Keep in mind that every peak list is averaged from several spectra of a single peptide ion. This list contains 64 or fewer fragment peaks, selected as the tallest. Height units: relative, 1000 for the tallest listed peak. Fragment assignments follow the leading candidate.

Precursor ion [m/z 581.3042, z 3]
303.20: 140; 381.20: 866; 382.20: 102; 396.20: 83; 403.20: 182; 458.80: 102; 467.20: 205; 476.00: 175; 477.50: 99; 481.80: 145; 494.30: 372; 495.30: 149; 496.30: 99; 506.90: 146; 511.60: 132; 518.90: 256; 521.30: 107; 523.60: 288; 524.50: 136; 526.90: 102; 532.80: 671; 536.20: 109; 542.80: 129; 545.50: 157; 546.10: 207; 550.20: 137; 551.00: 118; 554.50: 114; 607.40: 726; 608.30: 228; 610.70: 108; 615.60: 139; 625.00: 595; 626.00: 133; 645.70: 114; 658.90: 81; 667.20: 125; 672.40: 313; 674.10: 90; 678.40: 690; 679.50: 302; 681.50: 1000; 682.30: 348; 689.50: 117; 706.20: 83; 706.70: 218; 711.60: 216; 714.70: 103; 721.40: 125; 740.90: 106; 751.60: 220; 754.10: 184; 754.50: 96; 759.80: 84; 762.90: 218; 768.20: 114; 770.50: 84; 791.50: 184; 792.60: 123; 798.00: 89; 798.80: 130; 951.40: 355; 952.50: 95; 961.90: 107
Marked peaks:
381.20	y3
382.20	y3 isotope
396.20	y7^2+
494.30	y4
495.30	y4 isotope
532.80	b9^2+
607.40	y5
608.30	y5 isotope
625.00	b11^2+
672.40	b12-18^2+
678.40	y6
679.50	y6 isotope
681.50	b12^2+
721.40	b6
762.90	b13^2+
791.50	y7
951.40	b8
952.50	b8 isotope
Sequences that fit:
- AHMAFYTELAILYAK	99%
Modifications: none
Source protein: Probable clathrin heavy chain (chc1, Q10161)
Species: Schizosaccharomyces pombe
Residues the ladder does not order: A1-Y6, T7-E8, A14-K15

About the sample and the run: Species sampled: Schizosaccharomyces pombe. The fragments were produced by CID. Fragments were measured at unit resolution, so match them within 0.5 m/z.